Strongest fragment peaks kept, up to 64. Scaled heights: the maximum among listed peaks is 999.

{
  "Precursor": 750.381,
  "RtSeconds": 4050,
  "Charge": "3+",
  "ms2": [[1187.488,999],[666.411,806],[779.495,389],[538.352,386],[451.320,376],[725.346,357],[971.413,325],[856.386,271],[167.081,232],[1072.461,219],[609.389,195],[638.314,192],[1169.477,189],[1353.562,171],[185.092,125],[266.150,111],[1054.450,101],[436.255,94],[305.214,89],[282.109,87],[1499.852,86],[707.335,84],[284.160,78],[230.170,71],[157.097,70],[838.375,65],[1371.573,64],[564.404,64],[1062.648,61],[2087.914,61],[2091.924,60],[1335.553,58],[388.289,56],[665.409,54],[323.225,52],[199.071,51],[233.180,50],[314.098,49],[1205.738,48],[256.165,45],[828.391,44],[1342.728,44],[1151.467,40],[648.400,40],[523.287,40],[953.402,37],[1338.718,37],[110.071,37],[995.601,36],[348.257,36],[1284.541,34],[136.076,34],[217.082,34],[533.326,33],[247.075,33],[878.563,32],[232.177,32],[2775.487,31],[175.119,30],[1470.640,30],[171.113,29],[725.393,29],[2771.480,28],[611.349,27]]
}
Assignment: [+304.2071]-MSDSMDTDPSVLGASK[+304.2071], probability 0.99
Modifications: a TMTpro tag on the N-terminus and a TMTpro tag on K16
Calculated mass: 2248.1212 Da
Explained intensity: 83%
Protein's organism: Rattus norvegicus
Peak assignments:
1187.49 b8
666.41 y4
779.50 y5
538.35 y2
451.32 y1
725.35 b4
971.41 b6
856.39 b5
167.08 int(PS-H2O)
1072.46 b7
609.39 y3
638.31 b3
1169.48 b8-H2O
1353.56 b10-H2O
185.09 int(PS)
266.15 int(PSV-H2O)
1054.45 b7-H2O
436.26 b1
305.21 cleaved tag
707.34 b4-H2O
284.16 int(PSV)
157.10 int(PS-CO)
838.38 b5-H2O
1371.57 b10
1062.65 y8
199.07 int(DT-H2O)
828.39 a5
648.40 y4-H2O
523.29 b2
953.40 b6-H2O
1284.54 b9
217.08 int(DT)
247.08 int(MD)
878.56 y6
1470.64 b11
171.11 int(LG)

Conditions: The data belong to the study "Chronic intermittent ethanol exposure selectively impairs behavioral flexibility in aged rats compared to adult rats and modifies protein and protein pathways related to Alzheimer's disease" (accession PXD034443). Sample organism: Rattus norvegicus. Proteolysis was carried out with trypsin. Instrument used: Q Exactive HF.